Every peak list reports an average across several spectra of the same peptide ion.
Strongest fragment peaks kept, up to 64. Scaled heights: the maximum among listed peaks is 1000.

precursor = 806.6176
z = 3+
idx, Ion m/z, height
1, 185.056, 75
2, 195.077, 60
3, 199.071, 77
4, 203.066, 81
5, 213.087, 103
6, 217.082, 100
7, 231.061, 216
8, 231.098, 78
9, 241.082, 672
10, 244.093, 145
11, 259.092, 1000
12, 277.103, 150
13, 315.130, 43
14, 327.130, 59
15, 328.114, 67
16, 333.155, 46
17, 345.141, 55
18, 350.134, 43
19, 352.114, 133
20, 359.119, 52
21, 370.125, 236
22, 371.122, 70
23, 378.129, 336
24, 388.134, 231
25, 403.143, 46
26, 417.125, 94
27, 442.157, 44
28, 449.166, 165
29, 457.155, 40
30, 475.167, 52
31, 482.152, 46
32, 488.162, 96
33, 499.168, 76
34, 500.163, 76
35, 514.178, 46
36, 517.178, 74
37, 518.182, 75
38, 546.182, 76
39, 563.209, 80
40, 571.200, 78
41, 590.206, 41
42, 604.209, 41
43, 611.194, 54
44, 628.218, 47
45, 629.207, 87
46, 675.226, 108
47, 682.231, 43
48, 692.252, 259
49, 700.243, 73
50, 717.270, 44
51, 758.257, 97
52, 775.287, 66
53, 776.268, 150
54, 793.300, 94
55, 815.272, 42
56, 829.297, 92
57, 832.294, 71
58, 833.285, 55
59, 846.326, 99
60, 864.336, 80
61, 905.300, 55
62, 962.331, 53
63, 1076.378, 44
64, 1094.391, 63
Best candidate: DDFAN[+0.9840]ETADDAEAGDSEEEEEE, probability 60%
Peak identities: 203.066 = a2; 231.061 = b2; 244.093 = internal-AGD; 259.092 = y2-H2O; 277.103 = y2; 350.134 = a3; 378.129 = b3; 388.134 = y3-H2O; 403.143 = internal-TADD; 449.166 = b4; 475.167 = internal-SEEE; 517.178 = y4-H2O; 546.182 = b5-H2O; 675.226 = b6-H2O; 776.268 = b7-H2O; 962.331 = b9-H2O

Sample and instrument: Taxon: Escherichia coli. Acquired with HCD fragmentation.